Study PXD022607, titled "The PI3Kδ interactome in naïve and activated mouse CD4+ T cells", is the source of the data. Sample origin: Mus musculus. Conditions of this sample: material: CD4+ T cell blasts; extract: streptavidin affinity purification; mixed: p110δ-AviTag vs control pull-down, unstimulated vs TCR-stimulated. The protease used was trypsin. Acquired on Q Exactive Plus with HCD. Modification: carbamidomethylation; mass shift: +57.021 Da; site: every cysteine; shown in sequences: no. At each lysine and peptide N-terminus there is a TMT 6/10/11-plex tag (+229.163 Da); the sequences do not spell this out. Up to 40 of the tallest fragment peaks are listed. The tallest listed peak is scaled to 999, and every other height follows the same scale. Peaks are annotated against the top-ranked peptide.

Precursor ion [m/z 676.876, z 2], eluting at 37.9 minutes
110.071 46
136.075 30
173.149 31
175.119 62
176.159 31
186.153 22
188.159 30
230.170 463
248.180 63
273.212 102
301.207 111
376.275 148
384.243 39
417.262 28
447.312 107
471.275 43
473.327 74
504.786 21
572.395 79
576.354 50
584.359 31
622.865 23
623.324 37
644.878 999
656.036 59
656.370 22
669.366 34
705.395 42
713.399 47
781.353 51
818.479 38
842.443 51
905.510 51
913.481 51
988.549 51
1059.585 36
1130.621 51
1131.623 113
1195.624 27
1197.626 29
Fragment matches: 376.28 -> y1 | 447.31 -> y2 | 576.35 -> y3 | 705.40 -> y4 | 818.48 -> y5 | 905.51 -> y6 | 301.21 -> b1 | 988.55 -> y7-CH4SO | 384.24 -> b2-CH4SO | 471.28 -> b3-CH4SO | 584.36 -> b4-CH4SO | 713.40 -> b5-CH4SO | 842.44 -> b6-CH4SO | 913.48 -> b7-CH4SO | 273.21 -> a1 | 644.88 -> p-CH4SO++ | 230.17 -> cleaved tag
ID: AM[Oxidation]SLEEAK
ID confidence: 0.99
Modified residues: oxidation on M2; Share of listed intensity explained: 71%; Precursor neutral mass: 1351.737 Da; Order not fixed by the main ion series: none